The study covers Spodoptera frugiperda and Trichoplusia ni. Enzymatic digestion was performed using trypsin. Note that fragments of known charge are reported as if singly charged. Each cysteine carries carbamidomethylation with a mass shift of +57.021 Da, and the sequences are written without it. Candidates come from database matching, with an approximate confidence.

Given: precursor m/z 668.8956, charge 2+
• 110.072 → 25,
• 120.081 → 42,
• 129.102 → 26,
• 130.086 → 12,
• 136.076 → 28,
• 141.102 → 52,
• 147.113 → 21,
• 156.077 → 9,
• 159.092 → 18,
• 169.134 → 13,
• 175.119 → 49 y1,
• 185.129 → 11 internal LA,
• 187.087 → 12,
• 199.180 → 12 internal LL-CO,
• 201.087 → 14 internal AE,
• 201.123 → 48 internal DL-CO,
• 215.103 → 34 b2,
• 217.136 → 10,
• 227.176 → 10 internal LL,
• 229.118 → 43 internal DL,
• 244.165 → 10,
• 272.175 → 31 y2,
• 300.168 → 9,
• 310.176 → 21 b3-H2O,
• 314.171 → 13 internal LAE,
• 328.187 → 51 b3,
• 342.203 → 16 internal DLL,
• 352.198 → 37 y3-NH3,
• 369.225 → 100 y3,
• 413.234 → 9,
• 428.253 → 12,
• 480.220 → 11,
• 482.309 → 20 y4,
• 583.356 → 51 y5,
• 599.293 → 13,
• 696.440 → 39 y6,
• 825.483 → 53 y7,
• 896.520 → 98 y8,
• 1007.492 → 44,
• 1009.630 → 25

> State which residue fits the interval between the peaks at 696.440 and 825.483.
Gap: 129.043 | Match: glutamate (E) | Residue mass: 129.043

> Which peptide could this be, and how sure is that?
VDLLAEITLPPR [99%]